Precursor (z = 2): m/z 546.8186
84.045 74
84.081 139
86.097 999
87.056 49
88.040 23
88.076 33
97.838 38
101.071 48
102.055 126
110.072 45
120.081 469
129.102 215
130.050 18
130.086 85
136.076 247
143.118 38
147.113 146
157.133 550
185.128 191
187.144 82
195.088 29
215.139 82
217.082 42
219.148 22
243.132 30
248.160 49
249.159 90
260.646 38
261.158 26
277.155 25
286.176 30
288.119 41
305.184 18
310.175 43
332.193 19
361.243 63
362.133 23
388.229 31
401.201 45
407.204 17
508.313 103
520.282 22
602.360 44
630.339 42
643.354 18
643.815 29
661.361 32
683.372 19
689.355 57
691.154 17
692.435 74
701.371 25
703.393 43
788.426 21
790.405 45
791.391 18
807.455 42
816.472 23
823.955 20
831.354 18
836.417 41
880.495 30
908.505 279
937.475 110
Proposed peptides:
1) AITDAIFITK, 99%
Molecular formula: C51H85N11O15 | Theoretical neutral mass: 1091.6227 Da | Matched intensity: 68% | Backbone bonds with an ion: 7 of 9 | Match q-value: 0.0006 | Protein: Surface antigen (SAMN05444388_101477, A0A1M5GMC7) | Protein positions: 326-335 | Measured neutral mass: 1091.623 Da | Stretches of unproven order: A1-I2, A5-I6
Fragment annotation: imm(K-NH3) (84.081) | imm(L/I) (86.097) | imm(D) (88.040) | imm(F) (120.081) | y1-H2O (129.102) | y1-NH3 (130.086) | y1 (147.113) | a2 (157.133) | b2 (185.128) | int IT-CO (187.144) | int IT (215.139) | int TD (217.082) | y2 (248.160) | int IF (261.158) | b3 (286.176) | int TDA (288.119) | y3 (361.243) | b4 (401.201) | y4 (508.313) | y6 (692.435) | y7 (807.455) | y8 (908.505)

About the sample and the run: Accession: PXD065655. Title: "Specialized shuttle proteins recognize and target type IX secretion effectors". Sampled organism(s): Flavobacterium johnsoniae. The protein sample was treated with trypsin for digestion. MS used: Q Exactive Plus. Fragment peaks have been charge-reduced to 1+ wherever their charge could be determined.